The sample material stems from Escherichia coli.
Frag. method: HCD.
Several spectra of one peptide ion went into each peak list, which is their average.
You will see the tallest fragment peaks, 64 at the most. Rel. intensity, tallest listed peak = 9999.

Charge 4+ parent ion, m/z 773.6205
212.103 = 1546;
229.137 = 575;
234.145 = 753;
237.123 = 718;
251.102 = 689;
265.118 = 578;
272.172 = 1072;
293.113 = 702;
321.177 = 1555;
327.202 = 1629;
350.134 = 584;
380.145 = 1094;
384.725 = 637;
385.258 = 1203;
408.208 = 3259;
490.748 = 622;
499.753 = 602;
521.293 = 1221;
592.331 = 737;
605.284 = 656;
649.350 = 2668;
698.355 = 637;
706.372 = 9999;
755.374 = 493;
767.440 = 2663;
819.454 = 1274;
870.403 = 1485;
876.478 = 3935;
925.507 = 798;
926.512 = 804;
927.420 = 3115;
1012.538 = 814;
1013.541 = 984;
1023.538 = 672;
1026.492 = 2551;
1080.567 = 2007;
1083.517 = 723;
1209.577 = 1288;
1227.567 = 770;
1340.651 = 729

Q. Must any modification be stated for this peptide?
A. No reportable modification.

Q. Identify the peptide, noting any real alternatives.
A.
1. DALRQNGDGVGGSITYDYEGFGIGGAISSSK, confident, 99%

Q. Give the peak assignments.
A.
ion	m/z
y2	234.15
int. TY-28	237.12
int. TY	265.12
int. YE	293.11
y3	321.18
int. YEG	350.13
int. TYD	380.15
y4	408.21
y5	521.29
y6	592.33
b13-18(2+)	605.28
y7	649.35
b6	698.36
y8	706.37
b7	755.37
y9	819.45
b8	870.40
y10	876.48
b9	927.42
y11	1023.54
b10	1026.49
y12	1080.57
b11	1083.52
b13	1227.57
b14	1340.65

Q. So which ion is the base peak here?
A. m/z 706.372 is labelled y8, which refers to the last 8 residues (GGAISSSK), charge 1+.

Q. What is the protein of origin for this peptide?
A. Outer membrane porin C (ompC, P06996), residues 192 to 222.